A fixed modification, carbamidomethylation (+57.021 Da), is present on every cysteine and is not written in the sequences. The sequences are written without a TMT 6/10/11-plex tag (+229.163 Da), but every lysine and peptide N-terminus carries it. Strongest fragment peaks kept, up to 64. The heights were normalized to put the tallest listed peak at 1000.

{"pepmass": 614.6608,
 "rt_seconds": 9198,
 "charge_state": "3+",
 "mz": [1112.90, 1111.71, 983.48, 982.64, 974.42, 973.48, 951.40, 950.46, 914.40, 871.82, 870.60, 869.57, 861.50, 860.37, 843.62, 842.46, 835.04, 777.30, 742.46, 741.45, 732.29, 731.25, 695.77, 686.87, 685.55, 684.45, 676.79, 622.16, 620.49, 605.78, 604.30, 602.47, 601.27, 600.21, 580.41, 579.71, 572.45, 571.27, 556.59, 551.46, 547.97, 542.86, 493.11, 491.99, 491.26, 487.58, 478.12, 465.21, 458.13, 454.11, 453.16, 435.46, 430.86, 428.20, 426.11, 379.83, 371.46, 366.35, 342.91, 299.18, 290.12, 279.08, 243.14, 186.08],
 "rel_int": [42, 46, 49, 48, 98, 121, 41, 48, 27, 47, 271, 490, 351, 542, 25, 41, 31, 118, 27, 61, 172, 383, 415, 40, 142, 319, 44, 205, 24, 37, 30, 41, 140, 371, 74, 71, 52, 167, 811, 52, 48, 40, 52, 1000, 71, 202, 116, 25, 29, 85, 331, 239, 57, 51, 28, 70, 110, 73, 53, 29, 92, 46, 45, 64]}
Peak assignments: 290.12 (y2+), 371.46 (b5++), 430.86 (y6++), 435.46 (b6++), 453.16 (y3+), 454.11 (y3+ iso1), 478.12 (y7-H2O++), 487.58 (y7++), 491.99 (b7++), 551.46 (y8++), 556.59 (b8++), 579.71 (y9++), 600.21 (y4+), 601.27 (y4+ iso1), 622.16 (b9++), 684.45 (b4+), 685.55 (b4+ iso1), 695.77 (b10++), 731.25 (y5+), 732.29 (y5+ iso1), 741.45 (b5+), 742.46 (b5+ iso1), 777.30 (b11++), 860.37 (y6+), 861.50 (y6+ iso1), 869.57 (b6+), 870.60 (b6+ iso1), 973.48 (y7+), 982.64 (b7+), 1111.71 (b8+)
Proposed sequence: VELLGQIEMFYDR
Reliability: 99%
Error: +0.5 ppm
Matched intensity: 81%
From protein: Vacuolar protein sorting 26 (Vps26) (PAPYR_9105, A0ABQ8U997)
Location: 71-83
Species: Paratrimastix pyriformis

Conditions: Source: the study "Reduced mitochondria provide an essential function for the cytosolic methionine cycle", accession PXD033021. Sample source (organism): Paratrimastix pyriformis. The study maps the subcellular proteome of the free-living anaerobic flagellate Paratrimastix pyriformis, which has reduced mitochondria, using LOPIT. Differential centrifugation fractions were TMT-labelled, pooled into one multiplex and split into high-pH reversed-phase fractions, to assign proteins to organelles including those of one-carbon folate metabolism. Experimental condition: material: cells; tmt channels: differential centrifugation subcellular fractions (LOPIT). Digestion of the proteins employed trypsin. Fragmentation by CID; spectra measured on Orbitrap Fusion. MS2 resolution: low (0.5 m/z tolerance).